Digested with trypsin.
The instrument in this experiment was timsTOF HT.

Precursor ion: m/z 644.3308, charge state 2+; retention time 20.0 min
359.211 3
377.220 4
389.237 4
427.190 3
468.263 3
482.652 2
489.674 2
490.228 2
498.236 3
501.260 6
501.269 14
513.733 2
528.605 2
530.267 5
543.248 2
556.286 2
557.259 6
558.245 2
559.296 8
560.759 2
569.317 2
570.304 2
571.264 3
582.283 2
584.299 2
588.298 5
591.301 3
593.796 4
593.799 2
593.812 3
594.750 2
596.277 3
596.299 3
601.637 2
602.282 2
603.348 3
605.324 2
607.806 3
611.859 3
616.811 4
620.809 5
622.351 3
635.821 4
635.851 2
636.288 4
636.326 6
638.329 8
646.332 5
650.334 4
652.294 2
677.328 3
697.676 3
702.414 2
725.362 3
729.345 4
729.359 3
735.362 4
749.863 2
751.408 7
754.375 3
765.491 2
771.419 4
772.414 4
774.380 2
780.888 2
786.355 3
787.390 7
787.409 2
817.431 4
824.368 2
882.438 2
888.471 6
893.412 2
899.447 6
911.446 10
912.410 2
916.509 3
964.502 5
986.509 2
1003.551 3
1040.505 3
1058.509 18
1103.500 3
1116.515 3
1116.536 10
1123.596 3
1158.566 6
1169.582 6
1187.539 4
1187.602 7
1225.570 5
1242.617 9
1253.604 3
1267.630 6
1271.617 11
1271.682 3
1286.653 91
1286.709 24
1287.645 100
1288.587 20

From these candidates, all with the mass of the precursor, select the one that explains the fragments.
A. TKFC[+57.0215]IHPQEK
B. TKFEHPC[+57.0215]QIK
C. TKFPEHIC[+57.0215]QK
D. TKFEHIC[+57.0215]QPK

A, that is, TKFC[+57.0215]IHPQEK.

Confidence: almost certain, 99%
Fragment annotation: 1058.509 -> y8, 501.269 -> y4, 911.446 -> y7, 638.329 -> y5, 787.390 -> b6, 751.408 -> y6, 636.326 -> precursor-NH3(2+) iso1, 1169.582 -> y9-NH3, 377.220 -> b3, 635.821 -> precursor-NH3(2+), 650.334 -> b5, 1040.505 -> y8-H2O, 498.236 -> b8-NH3(2+), 359.211 -> b3-H2O, 893.412 -> y7-H2O, 593.799 -> y9(2+)